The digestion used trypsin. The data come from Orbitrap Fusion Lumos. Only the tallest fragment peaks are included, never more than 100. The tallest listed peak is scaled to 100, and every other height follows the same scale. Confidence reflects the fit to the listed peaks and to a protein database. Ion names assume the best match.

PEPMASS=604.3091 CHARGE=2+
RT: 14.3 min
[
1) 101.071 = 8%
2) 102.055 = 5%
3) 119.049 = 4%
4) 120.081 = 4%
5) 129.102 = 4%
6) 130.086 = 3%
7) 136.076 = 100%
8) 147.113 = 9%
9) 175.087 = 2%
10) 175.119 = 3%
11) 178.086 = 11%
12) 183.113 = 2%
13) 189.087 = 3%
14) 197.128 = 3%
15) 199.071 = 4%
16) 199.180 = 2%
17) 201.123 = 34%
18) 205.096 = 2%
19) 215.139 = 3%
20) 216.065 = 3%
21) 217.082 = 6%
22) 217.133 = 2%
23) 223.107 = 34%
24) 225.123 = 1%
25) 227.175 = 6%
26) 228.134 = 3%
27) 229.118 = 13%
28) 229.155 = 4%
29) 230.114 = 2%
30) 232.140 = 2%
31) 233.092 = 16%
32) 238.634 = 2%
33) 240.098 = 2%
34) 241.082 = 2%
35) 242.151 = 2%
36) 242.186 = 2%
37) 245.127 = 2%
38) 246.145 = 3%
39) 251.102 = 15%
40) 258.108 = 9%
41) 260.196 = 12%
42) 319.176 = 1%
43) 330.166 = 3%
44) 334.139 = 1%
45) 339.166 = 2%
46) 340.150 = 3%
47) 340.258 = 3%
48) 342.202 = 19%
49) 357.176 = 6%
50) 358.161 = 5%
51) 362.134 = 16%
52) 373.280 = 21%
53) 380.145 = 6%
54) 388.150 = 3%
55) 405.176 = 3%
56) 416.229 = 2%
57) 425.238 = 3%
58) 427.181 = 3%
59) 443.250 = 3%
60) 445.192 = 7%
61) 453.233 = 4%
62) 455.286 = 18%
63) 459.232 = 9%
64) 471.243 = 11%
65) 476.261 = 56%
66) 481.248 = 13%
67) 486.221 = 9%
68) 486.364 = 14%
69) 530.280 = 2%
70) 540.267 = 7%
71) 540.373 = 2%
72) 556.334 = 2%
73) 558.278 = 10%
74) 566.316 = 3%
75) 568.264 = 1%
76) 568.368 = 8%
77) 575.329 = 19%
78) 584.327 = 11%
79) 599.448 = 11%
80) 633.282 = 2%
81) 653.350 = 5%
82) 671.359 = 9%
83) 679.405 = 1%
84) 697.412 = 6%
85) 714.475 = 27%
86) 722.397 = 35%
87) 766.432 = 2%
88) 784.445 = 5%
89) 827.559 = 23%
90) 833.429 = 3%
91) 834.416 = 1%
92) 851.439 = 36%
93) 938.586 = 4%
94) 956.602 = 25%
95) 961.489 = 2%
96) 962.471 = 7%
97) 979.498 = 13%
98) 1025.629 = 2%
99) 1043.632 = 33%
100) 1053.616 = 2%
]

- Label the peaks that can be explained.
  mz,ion
175.119,y1
232.140,y2
476.261,y4
575.329,y5
722.397,y6
851.439,y7
979.498,y8
229.118,b2
357.176,b3
486.221,b4
633.282,b5
459.232,y4-NH3
833.429,y7-H2O
834.416,y7-NH3
961.489,y8-H2O
962.471,y8-NH3
481.248,y8-H2O(2+)
339.166,b3-H2O
340.150,b3-NH3
201.123,a2
405.176,internal QEF
101.071,immonium Q
102.055,immonium E
120.081,immonium F

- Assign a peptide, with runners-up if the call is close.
  DLQEFVPFGR (prob. 99%)